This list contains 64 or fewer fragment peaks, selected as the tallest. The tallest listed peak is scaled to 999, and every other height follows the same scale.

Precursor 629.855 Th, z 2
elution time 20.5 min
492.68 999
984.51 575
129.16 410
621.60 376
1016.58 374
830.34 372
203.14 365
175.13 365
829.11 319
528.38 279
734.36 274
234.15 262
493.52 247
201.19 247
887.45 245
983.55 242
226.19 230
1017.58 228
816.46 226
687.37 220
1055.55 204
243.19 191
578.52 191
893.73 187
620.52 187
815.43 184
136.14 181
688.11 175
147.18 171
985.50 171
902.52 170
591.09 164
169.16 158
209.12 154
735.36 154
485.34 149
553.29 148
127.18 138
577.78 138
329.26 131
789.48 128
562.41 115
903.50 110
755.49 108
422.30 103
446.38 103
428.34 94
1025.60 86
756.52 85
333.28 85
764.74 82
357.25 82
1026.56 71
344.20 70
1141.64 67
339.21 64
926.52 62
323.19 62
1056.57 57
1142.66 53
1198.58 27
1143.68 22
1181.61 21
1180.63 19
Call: NKNLDEVLVSK
Probability: 99%
Next best: none found
Modifications: none
Formula: C54H95N15O19
Theoretical neutral mass: 1257.6929 Da
Matched intensity: 28%
Backbone bonds with an ion: 7 of 10
Observed mass: 1257.695 Da
Residues the ladder does not order: N1-K2, D5-V7
Matched peaks: 129.16: y1-18 | 147.18: y1 | 226.19: b2-17 | 234.15: y2 | 243.19: b2 | 329.26: a3 | 333.28: y3 | 339.21: b3-18 | 357.25: b3 | 428.34: y4-18 | 446.38: y4 | 528.38: y5-17 | 789.48: y7 | 902.52: y8 | 903.50: y8 isotope | 926.52: b8 | 1016.58: y9 | 1017.58: y9 isotope | 1025.60: b9 | 1026.56: b9 isotope

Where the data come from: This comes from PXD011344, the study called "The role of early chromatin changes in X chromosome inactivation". The sample was prepared from Mus musculus. The sample: strain: TX1072 female embryonic stem cell line or derived clone; material: embryonic stem cell nuclear extract; extract: anti-FLAG immunoprecipitation, on-bead digest. The enzyme used for digestion was trypsin. The measurements used Orbitrap Fusion as the mass spectrometer and HCD for fragmentation. Fragment tolerance: 0.5 m/z.